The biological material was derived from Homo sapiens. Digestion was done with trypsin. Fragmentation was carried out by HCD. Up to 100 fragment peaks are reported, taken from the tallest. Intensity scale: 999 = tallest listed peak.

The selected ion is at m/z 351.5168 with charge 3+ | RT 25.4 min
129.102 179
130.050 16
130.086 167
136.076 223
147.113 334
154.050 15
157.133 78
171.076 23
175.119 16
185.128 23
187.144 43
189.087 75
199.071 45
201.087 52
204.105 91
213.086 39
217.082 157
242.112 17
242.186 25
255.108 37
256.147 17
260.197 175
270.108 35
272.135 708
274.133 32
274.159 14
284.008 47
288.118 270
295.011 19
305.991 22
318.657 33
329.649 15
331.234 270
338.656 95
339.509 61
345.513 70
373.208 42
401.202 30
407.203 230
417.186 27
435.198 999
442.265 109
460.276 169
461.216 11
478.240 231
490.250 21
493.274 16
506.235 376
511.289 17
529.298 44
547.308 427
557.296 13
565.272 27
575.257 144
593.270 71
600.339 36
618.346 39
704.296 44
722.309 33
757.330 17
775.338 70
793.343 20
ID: RDYASEAIK
Certainty: high
Molecular formula: C45H73N13O16
Error: -1.2 ppm
Bond coverage: 7 of 8
Protein match: Stress-70 protein, mitochondrial (HSPA9, P38646)
Location: 44-52
Species: Homo sapiens
Observed mass: 1051.529 Da
Order taken from the database: R1-D2
Peaks accounted for: b3 435.20; b2 272.14; y5 547.31; b4 506.24; y1 147.11; internal ASE 288.12; y3 331.23; a4 478.24; a3 407.20; imm(Y) 136.08; y1-H2O 129.10; y2 260.20; y4 460.28; y1-NH3 130.09; internal SE 217.08; b5-H2O 575.26; y4-H2O 442.27; internal AI-CO 157.13; internal SE-CO 189.09; b5 593.27; b7-H2O 775.34; p-H2O+++ 345.51; internal EA 201.09; internal SE-H2O 199.07; b6-H2O 704.30; y5-H2O 529.30; y6 618.35; b2-NH3 255.11; y6-H2O 600.34; internal ASE-H2O 270.11; b6 722.31; internal SEAI 401.20; a5 565.27; b3-H2O 417.19; y2-H2O 242.19; internal AI 185.13; b7 793.34; y5++ 274.16